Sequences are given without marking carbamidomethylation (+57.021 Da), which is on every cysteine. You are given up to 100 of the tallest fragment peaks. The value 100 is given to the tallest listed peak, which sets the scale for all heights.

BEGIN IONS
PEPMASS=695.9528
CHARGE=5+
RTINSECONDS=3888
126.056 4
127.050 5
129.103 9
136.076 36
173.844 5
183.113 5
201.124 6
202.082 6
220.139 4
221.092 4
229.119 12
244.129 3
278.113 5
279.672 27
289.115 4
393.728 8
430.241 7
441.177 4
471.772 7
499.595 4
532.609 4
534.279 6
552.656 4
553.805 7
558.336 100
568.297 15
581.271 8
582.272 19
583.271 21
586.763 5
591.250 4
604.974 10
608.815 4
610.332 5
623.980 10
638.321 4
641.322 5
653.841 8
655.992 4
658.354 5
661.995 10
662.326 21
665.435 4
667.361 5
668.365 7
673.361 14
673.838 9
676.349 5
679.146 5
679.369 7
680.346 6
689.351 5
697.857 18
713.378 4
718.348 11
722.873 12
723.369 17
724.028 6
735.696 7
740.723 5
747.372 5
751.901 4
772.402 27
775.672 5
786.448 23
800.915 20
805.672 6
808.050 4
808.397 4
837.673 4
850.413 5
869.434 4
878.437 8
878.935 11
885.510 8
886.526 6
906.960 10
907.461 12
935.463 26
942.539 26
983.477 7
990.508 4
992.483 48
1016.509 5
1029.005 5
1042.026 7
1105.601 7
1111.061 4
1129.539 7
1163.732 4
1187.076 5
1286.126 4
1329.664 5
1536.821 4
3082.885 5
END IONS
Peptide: LDASHGHVDVSRAVVGPDGNVSSNYGVIDPRTGK (near certain, 98%)
Mods: none | Share of listed intensity explained: 62% | Cleavages seen: 17 of 33 | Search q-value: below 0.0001
Fragment ions: y5 at 558.336, b20++ at 992.483, Imm-Y at 136.076, y5++ at 279.672, b15++ at 772.402, b19++ at 935.463, y9 at 942.539, y7 at 786.448, b20+++ M+1 at 662.326, b16++ at 800.915, b14++ M+1 at 723.369, y6 at 673.361, b18++ M+1 at 907.461, b2 at 229.119, b14++ at 722.873, b19+++ at 623.980, b18++ at 906.960, b18+++ at 604.974, b20+++ at 661.995, y1-H2O at 129.103, y7++ at 393.728, y8 at 885.510, y12++ at 653.841, b6 at 581.271, b20-H2O++ at 983.477, y10 at 1105.601, b21++ at 1042.026, y9++ at 471.772, a2 at 201.124, b16+++ at 534.279, internal-SN at 202.082, b22+++ at 724.028, y20++ at 1016.509, y11++ at 610.332, internal-NY at 278.113, internal-SSN at 289.115, internal-YG at 221.092

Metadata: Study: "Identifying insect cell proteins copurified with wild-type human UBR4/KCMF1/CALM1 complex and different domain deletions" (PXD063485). Organism of origin: Trichoplusia ni. Experimental condition: strain: High Five cells; material: purified recombinant human UBR4/KCMF1/CALM1 complex with copurified insect proteins; extract: HisTrap affinity and size-exclusion purification. Digest: trypsin. Precursors were fragmented using HCD; instrument: Orbitrap Exploris 480.